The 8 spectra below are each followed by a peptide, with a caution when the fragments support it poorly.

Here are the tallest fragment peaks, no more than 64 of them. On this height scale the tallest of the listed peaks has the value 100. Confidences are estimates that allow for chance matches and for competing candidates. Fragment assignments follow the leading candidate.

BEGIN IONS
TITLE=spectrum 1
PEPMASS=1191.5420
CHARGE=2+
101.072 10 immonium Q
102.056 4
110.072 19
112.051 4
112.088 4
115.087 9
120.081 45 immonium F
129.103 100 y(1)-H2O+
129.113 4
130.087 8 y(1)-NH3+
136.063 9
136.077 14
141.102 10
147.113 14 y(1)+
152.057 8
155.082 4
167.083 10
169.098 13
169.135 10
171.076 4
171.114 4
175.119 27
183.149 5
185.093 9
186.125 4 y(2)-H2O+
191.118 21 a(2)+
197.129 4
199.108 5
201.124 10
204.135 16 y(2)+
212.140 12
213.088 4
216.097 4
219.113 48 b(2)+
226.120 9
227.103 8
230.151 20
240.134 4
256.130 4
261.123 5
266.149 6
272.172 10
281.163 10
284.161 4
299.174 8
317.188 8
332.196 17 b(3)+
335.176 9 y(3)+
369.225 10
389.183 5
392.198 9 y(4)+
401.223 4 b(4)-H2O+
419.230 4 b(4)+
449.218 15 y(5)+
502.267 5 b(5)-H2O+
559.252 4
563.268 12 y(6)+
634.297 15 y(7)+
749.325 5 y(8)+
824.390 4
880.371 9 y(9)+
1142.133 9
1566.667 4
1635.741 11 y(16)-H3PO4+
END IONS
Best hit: AFISTKPSFS[Phospho]NLQMDANGGMGK with an M+1 precursor, 55% / AFISTKPS[Phospho]FSNLQMDANGGMGK with an M+1 precursor, 25% / AFIST[Phospho]KPSFSNLQMDANGGMGK with an M+1 precursor, 15%
The doubt is over which residue is modified.
From protein: SAM binding domain-containing protein (NCU07784, Q1K681); Residues: 704-725; Protein's organism: Neurospora crassa; Observed mass: 2381.069 Da (M+1 peak)

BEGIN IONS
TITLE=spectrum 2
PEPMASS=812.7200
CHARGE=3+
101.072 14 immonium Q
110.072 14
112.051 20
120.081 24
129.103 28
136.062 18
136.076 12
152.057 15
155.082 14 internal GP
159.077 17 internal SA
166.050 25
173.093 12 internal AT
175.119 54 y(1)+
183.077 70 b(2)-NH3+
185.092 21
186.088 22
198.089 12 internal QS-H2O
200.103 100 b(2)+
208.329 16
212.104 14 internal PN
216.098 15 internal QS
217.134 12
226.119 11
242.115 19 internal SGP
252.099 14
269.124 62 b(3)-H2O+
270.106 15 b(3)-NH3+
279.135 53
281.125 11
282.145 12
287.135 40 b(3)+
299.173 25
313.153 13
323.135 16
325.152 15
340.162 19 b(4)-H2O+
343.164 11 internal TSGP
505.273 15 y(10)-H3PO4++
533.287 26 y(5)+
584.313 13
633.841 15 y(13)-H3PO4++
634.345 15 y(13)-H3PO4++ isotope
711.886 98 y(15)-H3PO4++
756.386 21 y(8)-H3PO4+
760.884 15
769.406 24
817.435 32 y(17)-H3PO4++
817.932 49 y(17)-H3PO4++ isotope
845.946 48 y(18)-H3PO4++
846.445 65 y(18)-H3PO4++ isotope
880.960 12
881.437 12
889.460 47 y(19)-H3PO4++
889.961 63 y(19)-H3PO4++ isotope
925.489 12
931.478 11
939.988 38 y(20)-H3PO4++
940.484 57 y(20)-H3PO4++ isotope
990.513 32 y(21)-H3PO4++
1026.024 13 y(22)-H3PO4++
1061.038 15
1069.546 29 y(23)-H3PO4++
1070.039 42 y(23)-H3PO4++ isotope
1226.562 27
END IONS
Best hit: AQSATTSGPNGVSGLPRPGS[Phospho]GMGLR with an M+1 precursor, 98%
Calculated mass: 2434.1424 Da; Matched intensity: 69%; From protein: Myosin chain-like-1 protein (mcl-1, Q1K6U1); Residues: 791-815; Protein's organism: Neurospora crassa; Observed mass: 2435.138 Da (M+1 peak); Order taken from the database: A1-Q2, A4-S20, G21-L24

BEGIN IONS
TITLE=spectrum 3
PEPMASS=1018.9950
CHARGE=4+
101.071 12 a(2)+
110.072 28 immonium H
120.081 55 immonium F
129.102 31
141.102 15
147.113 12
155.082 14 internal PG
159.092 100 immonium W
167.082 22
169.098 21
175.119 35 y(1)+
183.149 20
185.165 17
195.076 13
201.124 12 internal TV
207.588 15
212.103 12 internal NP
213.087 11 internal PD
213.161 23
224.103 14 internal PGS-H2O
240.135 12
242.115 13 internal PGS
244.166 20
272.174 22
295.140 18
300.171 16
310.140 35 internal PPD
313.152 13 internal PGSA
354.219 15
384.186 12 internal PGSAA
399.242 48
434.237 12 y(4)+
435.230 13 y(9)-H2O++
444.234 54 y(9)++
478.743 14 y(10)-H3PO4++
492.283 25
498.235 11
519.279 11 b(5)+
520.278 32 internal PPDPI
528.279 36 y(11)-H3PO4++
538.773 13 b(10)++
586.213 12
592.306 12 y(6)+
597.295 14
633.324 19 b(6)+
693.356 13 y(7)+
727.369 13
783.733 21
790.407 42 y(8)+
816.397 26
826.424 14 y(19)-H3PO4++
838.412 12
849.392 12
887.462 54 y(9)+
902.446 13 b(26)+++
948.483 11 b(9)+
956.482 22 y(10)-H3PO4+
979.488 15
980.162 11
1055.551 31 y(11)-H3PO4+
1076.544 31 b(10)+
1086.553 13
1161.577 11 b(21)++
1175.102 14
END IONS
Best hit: AGRPHNPFAQPTVWDQPPDPIPGSAAGGVVS[Phospho]PPTGTASTR with an M+2 precursor, 90%
Calculated mass: 4069.9436 Da; Matched intensity: 61%; From protein: UBX domain-containing protein 7 (NCU00771, Q7SFV8); Residues: 198-237; Protein's organism: Neurospora crassa; Observed mass: 4071.951 Da (M+2 peak); Order taken from the database: A1-H5, P7-A9, P11-I21, P22-A26, G27-S31, G35-T36, A37-T39

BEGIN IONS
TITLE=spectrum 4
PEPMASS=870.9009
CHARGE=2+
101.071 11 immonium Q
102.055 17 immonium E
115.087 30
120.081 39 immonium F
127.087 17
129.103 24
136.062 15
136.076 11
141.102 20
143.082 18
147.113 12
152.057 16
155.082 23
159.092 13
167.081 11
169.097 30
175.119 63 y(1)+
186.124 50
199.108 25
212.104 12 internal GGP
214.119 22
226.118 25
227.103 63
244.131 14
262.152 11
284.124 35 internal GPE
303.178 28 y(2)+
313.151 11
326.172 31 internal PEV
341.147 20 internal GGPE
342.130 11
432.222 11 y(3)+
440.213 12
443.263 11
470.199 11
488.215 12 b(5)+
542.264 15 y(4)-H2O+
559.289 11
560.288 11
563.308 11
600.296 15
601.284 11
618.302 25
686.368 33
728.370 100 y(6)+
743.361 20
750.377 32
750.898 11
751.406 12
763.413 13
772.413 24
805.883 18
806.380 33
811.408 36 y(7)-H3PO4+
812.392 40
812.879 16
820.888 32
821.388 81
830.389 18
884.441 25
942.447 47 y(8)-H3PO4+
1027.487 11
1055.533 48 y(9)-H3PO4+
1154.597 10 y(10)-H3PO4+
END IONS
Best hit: FGGPEVLMT[Phospho]PAQEQR with an M+1 precursor, 99%
Calculated mass: 1738.7750 Da; Matched intensity: 35%; From protein: Dim2-associated protein 1 (dap-1, V5IMT0); Residues: 1357-1371; Protein's organism: Neurospora crassa; Observed mass: 1739.787 Da (M+1 peak); Order taken from the database: F1-E5, V6-T9, P10-Q12

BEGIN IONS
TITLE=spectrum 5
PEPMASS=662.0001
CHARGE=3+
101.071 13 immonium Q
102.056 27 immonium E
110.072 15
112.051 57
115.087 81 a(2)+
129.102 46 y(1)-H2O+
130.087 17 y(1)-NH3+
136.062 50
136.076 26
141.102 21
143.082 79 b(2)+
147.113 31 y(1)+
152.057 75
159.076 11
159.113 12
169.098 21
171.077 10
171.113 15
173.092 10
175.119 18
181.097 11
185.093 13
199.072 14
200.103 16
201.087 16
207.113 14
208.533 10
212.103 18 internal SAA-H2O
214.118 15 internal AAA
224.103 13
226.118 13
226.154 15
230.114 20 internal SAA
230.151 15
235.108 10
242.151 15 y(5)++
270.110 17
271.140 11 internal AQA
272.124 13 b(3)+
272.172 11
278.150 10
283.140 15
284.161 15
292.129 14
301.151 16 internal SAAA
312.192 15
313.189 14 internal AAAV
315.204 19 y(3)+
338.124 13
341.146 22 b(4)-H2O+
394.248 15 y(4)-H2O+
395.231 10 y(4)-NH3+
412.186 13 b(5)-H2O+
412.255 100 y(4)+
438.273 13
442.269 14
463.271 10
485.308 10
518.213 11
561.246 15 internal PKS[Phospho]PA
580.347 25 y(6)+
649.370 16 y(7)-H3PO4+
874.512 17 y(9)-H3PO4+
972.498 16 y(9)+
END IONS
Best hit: AAESAAAVAQAAPKS[Phospho]PAPPAK, 90%
Calculated mass: 1982.9827 Da; Matched intensity: 51%; From protein: AMP deaminase (NCU02979, F5HH09); Residues: 887-907; Protein's organism: Neurospora crassa; Observed mass: 1982.978 Da; Order taken from the database: S4-A12, P13-S15, P19-A20

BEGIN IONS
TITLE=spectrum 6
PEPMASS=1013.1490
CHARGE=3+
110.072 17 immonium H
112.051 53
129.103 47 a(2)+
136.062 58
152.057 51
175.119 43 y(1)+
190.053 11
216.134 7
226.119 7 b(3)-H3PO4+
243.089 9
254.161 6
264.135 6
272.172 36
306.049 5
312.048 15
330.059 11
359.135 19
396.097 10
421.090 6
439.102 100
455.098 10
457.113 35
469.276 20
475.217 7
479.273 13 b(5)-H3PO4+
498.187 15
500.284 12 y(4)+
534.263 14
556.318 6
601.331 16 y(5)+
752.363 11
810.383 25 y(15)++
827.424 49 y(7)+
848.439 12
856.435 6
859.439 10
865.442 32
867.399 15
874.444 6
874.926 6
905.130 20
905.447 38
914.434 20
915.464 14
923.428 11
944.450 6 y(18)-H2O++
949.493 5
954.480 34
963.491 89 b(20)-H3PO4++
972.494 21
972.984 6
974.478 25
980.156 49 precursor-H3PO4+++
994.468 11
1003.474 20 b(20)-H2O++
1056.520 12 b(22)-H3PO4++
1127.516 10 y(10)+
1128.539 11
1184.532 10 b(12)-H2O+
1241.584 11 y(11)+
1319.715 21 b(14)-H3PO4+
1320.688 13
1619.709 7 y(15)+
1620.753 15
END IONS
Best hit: GVS[Phospho]PRPIEGTGASKPSGHNNGEPETPVER with an M+1 precursor, 90%
Calculated mass: 3035.4098 Da; Matched intensity: 35%; From protein: Uncharacterized protein (NCU06349, Q7S9V7); Residues: 219-247; Protein's organism: Neurospora crassa; Observed mass: 3036.425 Da (M+1 peak); Order taken from the database: G1-K14, P15-H18, N20-E22, P23-E24, P26-E28

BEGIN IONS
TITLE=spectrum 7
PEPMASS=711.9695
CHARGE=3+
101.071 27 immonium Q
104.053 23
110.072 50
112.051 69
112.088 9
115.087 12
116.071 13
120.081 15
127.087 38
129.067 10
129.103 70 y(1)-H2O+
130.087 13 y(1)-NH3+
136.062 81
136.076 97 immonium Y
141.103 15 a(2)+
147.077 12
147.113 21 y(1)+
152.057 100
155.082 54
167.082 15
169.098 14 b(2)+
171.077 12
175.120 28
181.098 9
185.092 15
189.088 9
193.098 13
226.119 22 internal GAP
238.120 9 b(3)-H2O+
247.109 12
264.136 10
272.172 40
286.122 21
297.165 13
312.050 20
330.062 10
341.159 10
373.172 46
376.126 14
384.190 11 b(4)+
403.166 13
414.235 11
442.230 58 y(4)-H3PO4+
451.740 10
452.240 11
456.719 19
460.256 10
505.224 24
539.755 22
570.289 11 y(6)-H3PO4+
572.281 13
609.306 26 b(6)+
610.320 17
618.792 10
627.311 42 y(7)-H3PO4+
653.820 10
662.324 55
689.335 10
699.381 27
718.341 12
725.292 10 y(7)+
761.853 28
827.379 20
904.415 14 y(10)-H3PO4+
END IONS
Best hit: APSQPQYSGSGAGGYGGAPS[Phospho]EK with an M+1 precursor, 90%
Calculated mass: 2131.8848 Da; Matched intensity: 29%; From protein: Vesicular-fusion protein SEC18 (NCU03387, Q1K5G2); Residues: 50-71; Protein's organism: Neurospora crassa; Observed mass: 2132.887 Da (M+1 peak); Order taken from the database: A1-P2, S3-Q4, P5-Q6, Y7-Y15, G16-E21

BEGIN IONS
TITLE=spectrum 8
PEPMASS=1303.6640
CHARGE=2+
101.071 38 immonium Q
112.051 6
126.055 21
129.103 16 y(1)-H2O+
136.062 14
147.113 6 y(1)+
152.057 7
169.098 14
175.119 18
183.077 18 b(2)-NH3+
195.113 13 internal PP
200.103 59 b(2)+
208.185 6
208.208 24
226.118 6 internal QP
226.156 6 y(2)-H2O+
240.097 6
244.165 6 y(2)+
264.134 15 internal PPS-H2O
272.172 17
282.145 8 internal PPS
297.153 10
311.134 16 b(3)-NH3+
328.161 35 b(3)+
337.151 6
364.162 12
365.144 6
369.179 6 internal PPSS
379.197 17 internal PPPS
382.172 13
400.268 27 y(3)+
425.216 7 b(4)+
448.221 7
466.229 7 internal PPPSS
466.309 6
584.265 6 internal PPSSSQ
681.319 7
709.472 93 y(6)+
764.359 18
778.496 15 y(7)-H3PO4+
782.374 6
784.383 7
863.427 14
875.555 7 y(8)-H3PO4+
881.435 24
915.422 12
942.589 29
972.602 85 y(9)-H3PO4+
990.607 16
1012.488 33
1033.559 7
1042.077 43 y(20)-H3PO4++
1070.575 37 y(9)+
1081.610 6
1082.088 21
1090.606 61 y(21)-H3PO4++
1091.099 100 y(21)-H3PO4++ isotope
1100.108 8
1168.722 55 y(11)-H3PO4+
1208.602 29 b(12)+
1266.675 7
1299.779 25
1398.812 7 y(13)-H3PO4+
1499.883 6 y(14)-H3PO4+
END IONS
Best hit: AQQPPPSSSQTVMPVPPS[Phospho]PVIRPK with an M+1 precursor, 99%
Calculated mass: 2604.3135 Da; Matched intensity: 66%; From protein: non-specific serine/threonine protein kinase (stk-31, Q7S6A6); Residues: 564-587; Protein's organism: Neurospora crassa; Observed mass: 2605.313 Da (M+1 peak); Order taken from the database: A1-Q2, P5-V12, M13-V15, P16-S18, P19-I21

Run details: Sample from Neurospora crassa. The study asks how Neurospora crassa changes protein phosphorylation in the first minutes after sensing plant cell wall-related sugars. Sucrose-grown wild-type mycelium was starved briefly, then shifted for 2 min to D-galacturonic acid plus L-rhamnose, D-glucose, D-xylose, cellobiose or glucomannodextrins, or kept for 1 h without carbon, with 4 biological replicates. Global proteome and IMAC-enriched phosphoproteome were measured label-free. The enzyme used for digestion was trypsin. The experiment used Q Exactive as its mass spectrometer.